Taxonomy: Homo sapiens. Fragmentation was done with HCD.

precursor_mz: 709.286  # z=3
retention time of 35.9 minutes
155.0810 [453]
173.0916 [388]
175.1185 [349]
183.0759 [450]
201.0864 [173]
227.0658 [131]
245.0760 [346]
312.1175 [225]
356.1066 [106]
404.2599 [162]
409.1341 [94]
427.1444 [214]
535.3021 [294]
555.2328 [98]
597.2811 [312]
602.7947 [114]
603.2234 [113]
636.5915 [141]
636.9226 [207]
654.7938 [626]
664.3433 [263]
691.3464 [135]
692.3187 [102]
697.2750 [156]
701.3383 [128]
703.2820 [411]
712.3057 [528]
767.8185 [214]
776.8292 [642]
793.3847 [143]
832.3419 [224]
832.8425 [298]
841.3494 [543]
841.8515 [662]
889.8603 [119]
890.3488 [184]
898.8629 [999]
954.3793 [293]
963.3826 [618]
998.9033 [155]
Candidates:
* EAEDEEDDRDEEEMTKR (confidence 99%)
PTMs: none; Molecular formula: C81H128N24O41S; Calculated mass: 2124.8390 Da; Intensity explained: 84%; Bond coverage: 13 of 16; Organism: Homo sapiens; Neutral mass: 2124.836 Da; Order not fixed by the main ion series: R9-E11, T15-K16
What each peak is:
| m/z | ion |
|---|---|
| 173.0916 | a2 |
| 175.1185 | y1 |
| 183.0759 | b2-H2O |
| 201.0864 | b2 |
| 227.0658 | internal ED-H2O |
| 245.0760 | internal ED |
| 312.1175 | b3-H2O |
| 404.2599 | y3 |
| 427.1444 | b4-H2O |
| 535.3021 | y4 |
| 597.2811 | y9^2 |
| 654.7938 | y10^2 |
| 664.3433 | y5 |
| 703.2820 | precursor-H2O^3 |
| 712.3057 | y11^2 |
| 767.8185 | y12-H2O^2 |
| 776.8292 | y12^2 |
| 793.3847 | y6 |
| 832.3419 | y13-H2O^2 |
| 832.8425 | y13-NH3^2 |
| 841.3494 | y13^2 |
| 841.8515 | y13^2 M+1 |
| 889.8603 | y14-H2O^2 |
| 890.3488 | y14-NH3^2 |
| 898.8629 | y14^2 |
| 954.3793 | y15-H2O^2 |
| 963.3826 | y15^2 |
| 998.9033 | y16^2 |